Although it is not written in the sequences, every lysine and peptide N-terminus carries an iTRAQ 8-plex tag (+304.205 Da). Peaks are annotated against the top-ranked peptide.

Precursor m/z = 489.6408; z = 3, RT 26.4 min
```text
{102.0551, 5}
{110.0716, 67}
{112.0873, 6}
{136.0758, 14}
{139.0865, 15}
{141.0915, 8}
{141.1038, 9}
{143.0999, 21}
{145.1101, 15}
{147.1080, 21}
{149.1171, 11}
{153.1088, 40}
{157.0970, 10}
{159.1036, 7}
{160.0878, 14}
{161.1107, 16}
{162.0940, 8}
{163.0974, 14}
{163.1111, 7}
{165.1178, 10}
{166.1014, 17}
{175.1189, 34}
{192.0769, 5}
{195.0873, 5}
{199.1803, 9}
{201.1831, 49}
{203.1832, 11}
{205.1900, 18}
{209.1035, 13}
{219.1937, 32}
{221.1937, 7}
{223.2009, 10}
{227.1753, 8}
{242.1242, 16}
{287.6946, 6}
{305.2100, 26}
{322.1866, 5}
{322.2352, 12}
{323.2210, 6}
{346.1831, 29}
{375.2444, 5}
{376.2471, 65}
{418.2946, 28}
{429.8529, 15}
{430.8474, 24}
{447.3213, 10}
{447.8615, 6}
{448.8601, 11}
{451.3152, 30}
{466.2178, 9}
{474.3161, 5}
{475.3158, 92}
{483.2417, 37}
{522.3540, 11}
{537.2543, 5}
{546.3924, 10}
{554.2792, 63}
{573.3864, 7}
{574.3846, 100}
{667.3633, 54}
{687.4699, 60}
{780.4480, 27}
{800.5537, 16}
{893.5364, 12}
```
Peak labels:
immonium H: 110.0716
immonium R-17: 112.0873
y1: 175.1189
internal-HG: 195.0873
internal-LL-28: 199.1803
internal-AH: 209.1035
internal-LL: 227.1753
y4(2+): 242.1242
tag ion: 305.2100
internal-LAH: 322.1866
y3: 346.1831
b1: 376.2471
a2: 447.3213
y4-17: 466.2178
b2: 475.3158
y4: 483.2417
y5-17: 537.2543
a3: 546.3924
y5: 554.2792
b3: 574.3846
y6: 667.3633
b4: 687.4699
y7: 780.4480
b5: 800.5537
y8: 893.5364
Best match: AVVLLLAHGNR (99%)
Mods: only the fixed ones | Calculated mass: 1465.9036 Da | Precursor mass error: -2.1 ppm | Backbone bonds with an ion: 9 of 10 | Residues the ladder does not order: G9-N10

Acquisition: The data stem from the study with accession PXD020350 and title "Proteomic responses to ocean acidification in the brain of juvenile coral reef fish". organism=Acanthochromis polyacanthus. Whole brain proteins from AllPrep flow-through, acetone precipitated, urea lysis, trypsin digestion, Sep-Pak desalting, iTRAQ 8-plex labelling of pooled samples, SCX fractionation into 15 fractions, nanoLC-MS/MS on Q Exactive HF, positive mode, top-10 HCD, three technical replicates. Sample details: material: whole brain; time: juvenile, 5 weeks old; extract: protein, tryptic peptides, SCX fractionated; mixed channels: control and elevated CO2 (short-term, long-term, inter-generational) for sensitive and tolerant parental phenotypes. Cleavage enzyme: trypsin. The peptides were measured on Q Exactive HF.